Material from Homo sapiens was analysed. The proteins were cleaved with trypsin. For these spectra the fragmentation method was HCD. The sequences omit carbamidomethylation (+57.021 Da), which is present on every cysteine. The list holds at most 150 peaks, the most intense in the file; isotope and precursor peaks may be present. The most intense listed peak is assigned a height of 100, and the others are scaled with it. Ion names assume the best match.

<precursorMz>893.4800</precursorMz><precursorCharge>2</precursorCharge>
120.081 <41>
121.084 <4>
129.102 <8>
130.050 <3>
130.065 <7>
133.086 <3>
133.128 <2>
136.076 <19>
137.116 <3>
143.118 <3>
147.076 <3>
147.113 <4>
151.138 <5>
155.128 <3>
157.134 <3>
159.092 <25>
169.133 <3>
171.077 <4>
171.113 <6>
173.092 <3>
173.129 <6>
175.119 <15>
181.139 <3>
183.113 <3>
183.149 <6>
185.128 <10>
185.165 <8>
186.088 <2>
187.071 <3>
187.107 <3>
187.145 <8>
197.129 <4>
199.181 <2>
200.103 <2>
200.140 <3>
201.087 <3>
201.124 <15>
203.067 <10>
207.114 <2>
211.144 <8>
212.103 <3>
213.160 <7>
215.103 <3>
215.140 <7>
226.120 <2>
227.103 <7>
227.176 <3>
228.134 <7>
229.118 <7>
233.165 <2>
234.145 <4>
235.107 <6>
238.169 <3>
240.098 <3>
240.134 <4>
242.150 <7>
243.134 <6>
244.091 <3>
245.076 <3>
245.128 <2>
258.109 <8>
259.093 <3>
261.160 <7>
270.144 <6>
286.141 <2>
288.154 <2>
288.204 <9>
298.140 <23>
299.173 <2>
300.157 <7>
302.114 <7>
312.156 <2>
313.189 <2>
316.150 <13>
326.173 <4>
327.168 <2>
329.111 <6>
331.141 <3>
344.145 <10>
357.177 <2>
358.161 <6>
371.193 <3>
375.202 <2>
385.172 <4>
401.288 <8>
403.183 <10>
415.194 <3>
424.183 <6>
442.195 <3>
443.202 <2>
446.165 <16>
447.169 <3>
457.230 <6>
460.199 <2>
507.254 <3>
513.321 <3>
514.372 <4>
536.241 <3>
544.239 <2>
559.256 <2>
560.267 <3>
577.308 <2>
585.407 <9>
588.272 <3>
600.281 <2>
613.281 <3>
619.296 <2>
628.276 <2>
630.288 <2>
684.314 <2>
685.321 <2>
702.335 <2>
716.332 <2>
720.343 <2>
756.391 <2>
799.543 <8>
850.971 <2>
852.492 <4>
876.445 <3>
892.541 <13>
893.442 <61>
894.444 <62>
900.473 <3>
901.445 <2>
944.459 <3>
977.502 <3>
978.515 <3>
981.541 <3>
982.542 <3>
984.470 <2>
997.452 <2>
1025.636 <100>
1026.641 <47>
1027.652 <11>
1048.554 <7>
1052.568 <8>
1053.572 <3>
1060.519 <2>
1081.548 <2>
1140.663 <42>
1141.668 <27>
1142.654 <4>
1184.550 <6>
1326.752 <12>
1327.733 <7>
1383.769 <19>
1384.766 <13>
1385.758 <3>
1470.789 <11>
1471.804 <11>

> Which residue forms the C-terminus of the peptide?
Arginine (R)

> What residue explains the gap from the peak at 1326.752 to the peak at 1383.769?
The distance between the peaks is 57.017, which fits the residue mass of glycine (G), 57.021.

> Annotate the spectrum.
175.119 [y1 +R]; 288.204 [y2 +L]; 401.288 [y3 +L]; 514.372 [y4 +L]; 585.407 [y5 +A]; 799.543 [y7 +TL]; 1025.636 [y9 +PE]; 513.321 [y9 2+]; 1140.663 [y10 +D]; 1326.752 [y11 +W]; 1383.769 [y12 +G]; 1470.789 [y13 +S]; 203.067 [b2 +DS]; 316.150 [b3 +L]; 403.183 [b4 +S]; 460.199 [b5 +G]; 298.140 [b3-H2O]; 385.172 [b4-H2O]; 442.195 [b5-H2O]; 628.276 [b6-H2O]; 288.154 [a3]; 157.134 [LA-CO internal]; 173.129 [SL-CO internal]; 183.113 [SL-H2O internal]; 185.128 [LA internal]; 187.145 [TL-CO internal]; 197.129 [TL-H2O internal]; 199.181 [LL-CO internal]; 201.124 [SL internal]; 215.140 [TL internal]; 227.103 [PE internal]; 227.176 [LL internal]; 302.114 [WD internal]; 331.141 [SGW internal]; 446.165 [SGWD internal]; 159.092 [W immonium]; 447.169 [SGWD internal isotope]; 1026.641 [y9 isotope]; 1027.652 [y9 2nd isotope]; 1141.668 [y10 isotope]; 1384.766 [y12 isotope]; 1385.758 [y12 2nd isotope]; 1471.804 [y13 isotope]

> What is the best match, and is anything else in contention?
DSLSGWDPETLALLLR (confidence 99%)

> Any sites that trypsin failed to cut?
Zero missed sites.

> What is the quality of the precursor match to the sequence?
Against the calculated m/z of 893.4727, the error is +8.2 ppm.

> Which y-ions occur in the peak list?
y1, y2, y3, y4, y5, y7, y9, y10, y11, y12 and y13.

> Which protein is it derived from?
Separin (ESPL1, Q14674), residues 571 to 586.